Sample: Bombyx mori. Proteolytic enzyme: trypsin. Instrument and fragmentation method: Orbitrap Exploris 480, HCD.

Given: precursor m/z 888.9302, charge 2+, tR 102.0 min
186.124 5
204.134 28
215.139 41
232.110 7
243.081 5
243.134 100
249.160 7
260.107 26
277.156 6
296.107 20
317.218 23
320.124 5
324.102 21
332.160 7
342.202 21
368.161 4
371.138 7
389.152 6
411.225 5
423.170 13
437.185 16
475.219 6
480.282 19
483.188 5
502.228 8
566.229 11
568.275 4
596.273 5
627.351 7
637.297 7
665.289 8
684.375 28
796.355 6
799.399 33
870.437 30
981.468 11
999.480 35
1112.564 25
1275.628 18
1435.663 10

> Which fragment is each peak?
y2 204.134
y3 317.218
y4 480.282
y5 627.351
y6 684.375
y7 799.399
y8 870.437
y9 999.480
y10 1112.564
y11 1275.628
y12 1435.663
b2 243.134
b3 342.202
y2-H2O 186.124
y9-H2O 981.468
a2 215.139
int(VC[Carbamidomethyl]-CO) 232.110
int(YI-CO) 249.160
int(VC[Carbamidomethyl]) 260.107
int(YI) 277.156
int(C[Carbamidomethyl]Y-CO) 296.107
int(N[Deamidated]GF) 320.124
int(C[Carbamidomethyl]Y) 324.102
int(GFY) 368.161
int(EVC[Carbamidomethyl]-H2O) 371.138
int(EVC[Carbamidomethyl]) 389.152
int(VC[Carbamidomethyl]Y) 423.170
int(C[Carbamidomethyl]YI) 437.185
int(N[Deamidated]GFY) 483.188
int(C[Carbamidomethyl]YIE) 566.229

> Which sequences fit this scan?
LEVC[Carbamidomethyl]YIEAN[Deamidated]GFYLGK
Posterior probability: 99%

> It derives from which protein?
Apolipophorins (A0A8R2AHC4), residues 2855 to 2869 (other genes whose proteins hold it: 2).